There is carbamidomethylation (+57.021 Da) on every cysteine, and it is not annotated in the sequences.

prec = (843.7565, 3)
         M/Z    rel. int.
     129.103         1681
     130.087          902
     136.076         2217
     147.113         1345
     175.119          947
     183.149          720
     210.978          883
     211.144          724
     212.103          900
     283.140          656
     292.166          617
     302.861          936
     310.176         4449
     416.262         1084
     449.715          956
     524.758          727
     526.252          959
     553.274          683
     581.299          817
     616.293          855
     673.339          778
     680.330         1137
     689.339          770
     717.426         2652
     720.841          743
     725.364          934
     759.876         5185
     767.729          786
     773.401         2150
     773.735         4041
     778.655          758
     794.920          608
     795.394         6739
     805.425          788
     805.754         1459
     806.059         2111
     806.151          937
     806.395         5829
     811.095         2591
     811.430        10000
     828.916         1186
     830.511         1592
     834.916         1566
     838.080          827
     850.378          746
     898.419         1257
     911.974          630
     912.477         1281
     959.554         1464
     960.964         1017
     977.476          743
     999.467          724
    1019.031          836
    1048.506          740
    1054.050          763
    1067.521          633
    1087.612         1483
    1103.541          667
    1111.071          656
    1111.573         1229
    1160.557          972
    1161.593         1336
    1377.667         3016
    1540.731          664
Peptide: IPNANVSGSHQGS(ph)IQELSTIQIR
Confidence: 90%
Alternatives: IPNANVS(ph)GSHQGSIQELSTIQIR, probability 5%
Localization is not certain.
Modifications: phosphorylation on S13
Matched intensity: 32%
Cleavages seen: 12 of 22
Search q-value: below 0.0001
From protein: A-type voltage-gated potassium channel KCND2 (KCND2, Q9NZV8)
Location: 540-562
Observed mass: 2528.248 Da
Order taken from the database: N3-A4, N5-V6, S7-H10, G12-I14, S18-I20, Q21-I22
What each peak is for the leading candidate:
  806.395 y22(3+) iso1
  717.426 y6
  811.095 p-H3PO4(3+)
  806.059 y22(3+)
  830.511 y7
  1087.612 y9
  959.554 y8
  912.477 y17-H3PO4(2+) iso1
  1111.573 y21-H3PO4(2+) iso1
  416.262 y3
  960.964 y17(2+)
  175.119 y1
  616.293 b13-H3PO4(2+)
  838.080 p-NH3(3+)
  1054.050 y20-H3PO4(2+)
  850.378 b16(2+)
  977.476 b10
  211.144 b2
  183.149 a2
  553.274 b11(2+)
  283.140 internal PNA
  1111.071 y21-H3PO4(2+)
  1067.521 y19(2+)
  911.974 y17-H3PO4(2+)

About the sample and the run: The sample originates from Homo sapiens. Sample details: material: brain tissue, entorhinal cortex; clinical group: Alzheimer's disease (Braak stage III-IV); extract: Fe(III)-IMAC phosphopeptide enrichment. Cleavage enzyme: trypsin. Spectra were acquired by HCD fragmentation; the instrument was Q Exactive HF.